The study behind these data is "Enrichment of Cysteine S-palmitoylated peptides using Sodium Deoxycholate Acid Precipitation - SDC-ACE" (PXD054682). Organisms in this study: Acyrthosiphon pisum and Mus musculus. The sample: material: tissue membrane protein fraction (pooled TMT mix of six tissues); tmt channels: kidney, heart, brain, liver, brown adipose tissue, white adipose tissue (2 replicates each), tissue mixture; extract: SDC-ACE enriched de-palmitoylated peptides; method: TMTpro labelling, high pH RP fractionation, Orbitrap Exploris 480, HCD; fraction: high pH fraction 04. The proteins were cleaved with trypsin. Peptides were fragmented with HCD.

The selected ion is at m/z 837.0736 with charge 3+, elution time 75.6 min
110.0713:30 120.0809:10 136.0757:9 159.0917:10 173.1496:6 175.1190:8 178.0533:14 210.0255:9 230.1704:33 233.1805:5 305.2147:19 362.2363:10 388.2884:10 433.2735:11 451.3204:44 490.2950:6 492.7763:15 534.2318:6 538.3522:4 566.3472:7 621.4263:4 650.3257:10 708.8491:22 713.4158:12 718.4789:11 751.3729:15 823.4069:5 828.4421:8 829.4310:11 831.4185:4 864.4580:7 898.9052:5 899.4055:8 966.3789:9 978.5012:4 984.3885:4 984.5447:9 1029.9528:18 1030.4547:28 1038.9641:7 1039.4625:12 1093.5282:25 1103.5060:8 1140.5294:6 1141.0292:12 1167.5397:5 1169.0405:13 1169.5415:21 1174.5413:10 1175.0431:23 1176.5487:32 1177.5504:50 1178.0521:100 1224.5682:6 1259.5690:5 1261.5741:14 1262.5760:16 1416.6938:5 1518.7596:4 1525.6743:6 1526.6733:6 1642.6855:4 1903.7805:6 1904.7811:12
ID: (tmtpro)-GAGC(cam)TINDMWDRDFDK(tmtpro) (high)
Monoisotopic mass: 2508.2023 Da
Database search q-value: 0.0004
Peak identities:
120.0809  imm(F)
159.0917  imm(W)
305.2147  intact tag
362.2363  b1
433.2735  b2
451.3204  y1
490.2950  b3
492.7763  y5^2
534.2318  int. DRDF
566.3472  y2
650.3257  b4
708.8491  y8^2
713.4158  y3
751.3729  b5
828.4421  y4
864.4580  b6
898.9052  b13^2
899.4055  b13^2 isotope
978.5012  b7
984.5447  y5
1029.9528  b15^2
1030.4547  y14-NH3^2
1093.5282  b8
1224.5682  b9
1416.6938  y8
1525.6743  b11
1526.6733  b11 isotope